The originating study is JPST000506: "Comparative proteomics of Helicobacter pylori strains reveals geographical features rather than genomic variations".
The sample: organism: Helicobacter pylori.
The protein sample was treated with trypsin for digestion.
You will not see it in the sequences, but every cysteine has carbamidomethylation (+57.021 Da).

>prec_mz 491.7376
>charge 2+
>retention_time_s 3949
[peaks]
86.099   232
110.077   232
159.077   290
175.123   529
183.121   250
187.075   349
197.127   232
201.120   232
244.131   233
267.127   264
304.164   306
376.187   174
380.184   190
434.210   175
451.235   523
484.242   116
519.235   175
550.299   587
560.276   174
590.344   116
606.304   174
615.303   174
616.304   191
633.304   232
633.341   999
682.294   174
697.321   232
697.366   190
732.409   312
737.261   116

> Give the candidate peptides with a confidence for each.
GEVM[+15.9949]VFER
Confidence: 99%

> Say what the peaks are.
y4 (550.30), y3 (451.24), y2 (304.16), a2 (159.08), y5 (697.32), y3-NH3 (434.21), internal-VFE (376.19)